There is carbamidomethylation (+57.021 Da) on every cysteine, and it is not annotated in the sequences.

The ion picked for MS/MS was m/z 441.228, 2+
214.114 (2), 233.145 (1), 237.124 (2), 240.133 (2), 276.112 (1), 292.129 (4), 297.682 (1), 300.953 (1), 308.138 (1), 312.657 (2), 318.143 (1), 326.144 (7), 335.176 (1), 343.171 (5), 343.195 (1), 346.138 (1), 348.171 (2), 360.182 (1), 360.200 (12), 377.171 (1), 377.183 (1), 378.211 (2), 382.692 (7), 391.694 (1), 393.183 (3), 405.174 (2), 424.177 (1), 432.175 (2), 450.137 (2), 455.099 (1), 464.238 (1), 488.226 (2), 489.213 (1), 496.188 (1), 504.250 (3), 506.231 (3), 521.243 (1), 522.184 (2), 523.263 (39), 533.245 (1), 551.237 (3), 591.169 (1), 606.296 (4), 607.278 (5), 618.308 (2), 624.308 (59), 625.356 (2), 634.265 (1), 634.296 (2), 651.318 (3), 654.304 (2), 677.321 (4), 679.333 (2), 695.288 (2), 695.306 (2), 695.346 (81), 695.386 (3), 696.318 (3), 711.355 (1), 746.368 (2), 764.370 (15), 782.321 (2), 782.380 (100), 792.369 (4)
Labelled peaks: [(782.38, "y7"), (695.35, "y6"), (624.31, "y5"), (523.26, "y4"), (764.37, "y7-H2O"), (360.20, "y3"), (382.69, "y7-H2O^2"), (607.28, "y5-NH3"), (343.17, "y3-NH3"), (606.30, "y5-H2O"), (292.13, "int YQ"), (506.23, "y4-NH3"), (504.25, "b5-H2O"), (240.13, "b3-H2O"), (312.66, "y5^2"), (391.69, "y7^2")]
ID: VSATYQGR 99%
Modified residues: none
Elemental formula: C37H60N12O13
Monoisotopic mass: 880.4403 Da
Backbone bonds with an ion: 5 of 7
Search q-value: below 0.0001
Precursor neutral mass: 880.441 Da
Order not shown by the fragments: Q6-R8

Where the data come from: Organism of origin: Caulobacter vibrioides NA1000. Recorded for this sample: strain: NA1000; medium: PYE. Digested with trypsin. MS used: timsTOF Pro.